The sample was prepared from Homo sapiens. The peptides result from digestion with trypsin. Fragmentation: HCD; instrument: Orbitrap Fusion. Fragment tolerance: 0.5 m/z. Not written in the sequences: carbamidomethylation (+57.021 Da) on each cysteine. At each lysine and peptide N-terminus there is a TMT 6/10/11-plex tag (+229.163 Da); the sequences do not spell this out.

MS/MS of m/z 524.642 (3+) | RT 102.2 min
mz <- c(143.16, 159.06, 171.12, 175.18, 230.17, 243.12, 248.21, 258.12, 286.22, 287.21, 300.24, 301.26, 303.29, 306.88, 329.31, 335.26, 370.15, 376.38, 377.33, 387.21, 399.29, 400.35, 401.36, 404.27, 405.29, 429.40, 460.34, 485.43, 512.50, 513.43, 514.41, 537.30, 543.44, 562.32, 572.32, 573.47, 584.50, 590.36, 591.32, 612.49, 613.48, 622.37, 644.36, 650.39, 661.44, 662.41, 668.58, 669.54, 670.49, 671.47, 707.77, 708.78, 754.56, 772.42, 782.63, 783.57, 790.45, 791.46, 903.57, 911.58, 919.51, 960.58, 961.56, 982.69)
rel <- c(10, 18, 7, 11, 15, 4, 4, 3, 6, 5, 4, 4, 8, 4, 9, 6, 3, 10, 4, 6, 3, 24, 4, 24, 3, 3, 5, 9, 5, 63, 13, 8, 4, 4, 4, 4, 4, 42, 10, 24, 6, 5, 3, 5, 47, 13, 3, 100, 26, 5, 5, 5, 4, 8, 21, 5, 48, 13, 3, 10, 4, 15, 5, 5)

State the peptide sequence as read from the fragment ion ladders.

A neutral mass of 1570.904 Da follows from the precursor at m/z 524.642 with charge 3+.

Take water plus a proton (19.018) as the start and read the y series from the C-terminus:
y1 175.18: +156.16 = R
y2 303.29: +128.11 = Q
y3 404.27: +100.98 = T
y4 590.36: +186.09 = W
y5 661.44: +71.08 = A
y6 790.45: +129.01 = E
y7 903.57: +113.12 = L/I
y8 960.58: +57.01 = G
The gap from the last y ion to the whole peptide (MH+) is 611.33, which corresponds to residues not identified by this step

b series (read from the N-terminus; start 1.007, a proton):
b1 329.31: +328.30 = V with the terminal +229.16
b2 400.35: +71.04 = A
b3 513.43: +113.08 = L/I
b4 612.49: +99.06 = V
b5 669.54: +57.05 = G
b6 782.63: +113.09 = L/I
b7 911.58: +128.95 = E
b8 982.69: +71.11 = A

Record: peptide VALVGLEAWTQR, matched; mass 1570.903 Da, calculated. The ladders do not distinguish L from I.

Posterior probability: 0.99
Marked peaks: y1 at 175.18, y2 at 303.29, y3 at 404.27, y4 at 590.36, y5 at 661.44, y6 at 790.45, y7 at 903.57, y8 at 960.58, y11 2+ at 622.37, b1 at 329.31, b2 at 400.35, b3 at 513.43, b4 at 612.49, b5 at 669.54, b6 at 782.63, b7 at 911.58, b8 at 982.69, y2-NH3 at 286.22, y4-H2O at 572.32, y5-NH3 at 644.36, y6-H2O at 772.42, a3 at 485.43, imm(W) at 159.06, b2 isotope at 401.36, y3 isotope at 405.29, b3 isotope at 514.41, y4 isotope at 591.32, y5 isotope at 662.41, b5 isotope at 670.49, b6 isotope at 783.57, y6 isotope at 791.46, y8 isotope at 961.56